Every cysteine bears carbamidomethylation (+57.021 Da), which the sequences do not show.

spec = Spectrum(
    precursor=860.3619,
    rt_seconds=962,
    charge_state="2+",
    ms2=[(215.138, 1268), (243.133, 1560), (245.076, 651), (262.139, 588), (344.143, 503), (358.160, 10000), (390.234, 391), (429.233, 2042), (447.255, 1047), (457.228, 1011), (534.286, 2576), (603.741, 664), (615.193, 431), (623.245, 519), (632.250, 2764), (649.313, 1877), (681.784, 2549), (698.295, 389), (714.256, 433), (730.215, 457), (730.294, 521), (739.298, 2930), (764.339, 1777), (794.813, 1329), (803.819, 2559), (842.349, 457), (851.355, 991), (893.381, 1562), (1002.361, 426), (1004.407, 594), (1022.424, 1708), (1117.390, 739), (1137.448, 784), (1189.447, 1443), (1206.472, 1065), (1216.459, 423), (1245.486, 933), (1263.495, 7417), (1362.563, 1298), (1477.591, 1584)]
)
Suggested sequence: IEDVGS(-h2o)DEEDDSGKDK 0.90
Modifications: dehydration on S6
Formula: C68H106N18O34
Precursor mass error: -1.5 ppm
Explained intensity: 95%
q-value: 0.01
Neutral mass: 1718.709 Da
Peaks accounted for: {"262.139": "y2", "390.234": "y3", "447.255": "y4", "534.286": "y5", "649.313": "y6", "764.339": "y7", "893.381": "y8", "1022.424": "y9", "1137.448": "y10", "1206.472": "y11", "603.741": "y11(2+)", "1263.495": "y12", "632.250": "y12(2+)", "1362.563": "y13", "681.784": "y13(2+)", "1477.591": "y14", "739.298": "y14(2+)", "803.819": "y15(2+)", "243.133": "b2", "358.160": "b3", "457.228": "b4", "698.295": "b7", "1004.407": "y9-H2O", "1189.447": "y11-NH3", "1245.486": "y12-H2O", "623.245": "y12-H2O(2+)", "730.294": "y14-H2O(2+)", "794.813": "y15-H2O(2+)", "215.138": "a2", "429.233": "a4", "851.355": "p-H2O(2+)", "245.076": "ED internal", "344.143": "EDV internal"}

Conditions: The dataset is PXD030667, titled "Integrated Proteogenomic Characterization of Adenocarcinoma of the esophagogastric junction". The biological material was derived from Homo sapiens. The digestion used trypsin. What were the spectra measured on? autoflex.